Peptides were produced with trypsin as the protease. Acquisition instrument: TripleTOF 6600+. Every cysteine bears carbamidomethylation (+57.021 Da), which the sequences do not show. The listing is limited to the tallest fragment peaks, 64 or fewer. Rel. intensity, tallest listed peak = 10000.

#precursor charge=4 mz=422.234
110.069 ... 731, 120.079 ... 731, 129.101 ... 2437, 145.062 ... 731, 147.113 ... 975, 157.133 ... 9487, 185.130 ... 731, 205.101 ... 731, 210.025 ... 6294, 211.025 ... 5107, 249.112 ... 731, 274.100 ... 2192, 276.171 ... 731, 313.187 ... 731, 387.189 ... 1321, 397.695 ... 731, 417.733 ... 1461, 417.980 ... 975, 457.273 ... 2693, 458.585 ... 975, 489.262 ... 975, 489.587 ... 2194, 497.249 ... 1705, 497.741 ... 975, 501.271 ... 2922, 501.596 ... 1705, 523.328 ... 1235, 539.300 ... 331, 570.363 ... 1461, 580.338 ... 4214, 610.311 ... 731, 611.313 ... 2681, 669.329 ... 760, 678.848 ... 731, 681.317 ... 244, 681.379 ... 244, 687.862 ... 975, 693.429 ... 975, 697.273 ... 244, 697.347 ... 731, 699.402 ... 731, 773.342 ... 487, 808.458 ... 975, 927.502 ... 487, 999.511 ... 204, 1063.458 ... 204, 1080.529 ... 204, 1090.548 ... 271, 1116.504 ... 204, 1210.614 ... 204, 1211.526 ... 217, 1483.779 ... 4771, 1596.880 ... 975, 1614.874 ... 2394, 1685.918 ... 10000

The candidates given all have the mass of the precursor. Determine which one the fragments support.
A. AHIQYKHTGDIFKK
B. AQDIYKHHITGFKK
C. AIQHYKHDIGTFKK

C fits best. b and y ions matched to peaks: 3 for A, 5 for B and 11 for C.

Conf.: 99%
Peaks accounted for: 147.113 y1, 523.328 y4, 580.338 y5, 693.429 y6, 808.458 y7, 458.585 y11+++, 501.271 y12+++, 1614.874 y13, 185.130 b2, 313.187 b3, 497.249 b8++, 129.101 y1-H2O, 927.502 y8-H2O, 678.848 y11-NH3++, 1483.779 y12-H2O, 1596.880 y13-H2O, 697.347 b12-H2O++, 157.133 a2, 417.733 prec-H2O++++, 417.980 prec-NH3++++, 1685.918 prec, 276.171 internal FK, 387.189 internal DIGT, 110.069 imm. H, 120.079 imm. F